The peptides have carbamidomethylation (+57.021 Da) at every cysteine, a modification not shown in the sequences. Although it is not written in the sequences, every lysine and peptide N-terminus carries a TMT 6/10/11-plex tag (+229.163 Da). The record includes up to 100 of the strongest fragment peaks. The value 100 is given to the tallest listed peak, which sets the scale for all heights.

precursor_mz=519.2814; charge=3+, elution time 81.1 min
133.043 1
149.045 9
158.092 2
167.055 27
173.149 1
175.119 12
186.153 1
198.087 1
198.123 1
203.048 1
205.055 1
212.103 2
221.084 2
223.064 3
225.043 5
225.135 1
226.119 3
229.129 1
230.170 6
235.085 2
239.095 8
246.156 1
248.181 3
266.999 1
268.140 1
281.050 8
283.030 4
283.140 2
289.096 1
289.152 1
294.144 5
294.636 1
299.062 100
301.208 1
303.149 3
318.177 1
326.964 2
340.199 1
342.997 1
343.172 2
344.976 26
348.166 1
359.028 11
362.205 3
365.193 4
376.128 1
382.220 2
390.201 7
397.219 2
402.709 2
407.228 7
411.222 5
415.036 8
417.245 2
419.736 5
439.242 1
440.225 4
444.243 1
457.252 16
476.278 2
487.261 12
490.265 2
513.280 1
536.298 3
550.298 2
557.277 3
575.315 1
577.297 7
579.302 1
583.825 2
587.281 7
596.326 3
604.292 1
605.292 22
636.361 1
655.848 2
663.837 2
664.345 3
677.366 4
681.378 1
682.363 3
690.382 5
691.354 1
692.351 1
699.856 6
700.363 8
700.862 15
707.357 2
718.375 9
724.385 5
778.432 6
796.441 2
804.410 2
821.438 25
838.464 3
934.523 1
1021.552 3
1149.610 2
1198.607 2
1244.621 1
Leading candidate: CQSLPQRPNAR (99%)
PTMs: only the fixed ones
Theoretical neutral mass: 1554.8252 Da
Precursor mass error: -1.8 ppm
Matched intensity: 35%
Backbone bonds with an ion: 6 of 10
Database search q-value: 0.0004
Taxon: Homo sapiens
Neutral mass: 1554.822 Da
Order taken from the database: Q2-S3, P5-R7, P8-N9
Annotated peaks: immonium C(cam) (133.043), y1-17 (158.092), y1 (175.119), y4^2 (229.129), cleaved tag (230.170), y2 (246.156), internal-PNA (283.140), y3-17 (343.172), a1 (362.205), internal-PQR (382.220), b1 (390.201), y7-17^2 (411.222), y7^2 (419.736), y4-18 (439.242), y4-17 (440.225), y4 (457.252), y8^2 (476.278), a2 (490.265), precursor-18^3 (513.280), b7^2 (550.298), y10-17^2 (575.315), a3 (577.297), y10^2 (583.825), b3-18 (587.281), y5-17 (596.326), b3 (605.292), b9^2 (655.848), b10-18^2 (682.363), a4 (690.382), b4-18 (700.363), b4 (718.375), y6-17 (724.385), y7-17 (821.438), y7 (838.464), y8-17 (934.523), y9-17 (1021.552), y10-17 (1149.610)

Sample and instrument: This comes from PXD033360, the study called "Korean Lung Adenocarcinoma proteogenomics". This one is from Homo sapiens. Cleaved with trypsin. Peptides were fragmented with HCD and the spectra were recorded on Q Exactive.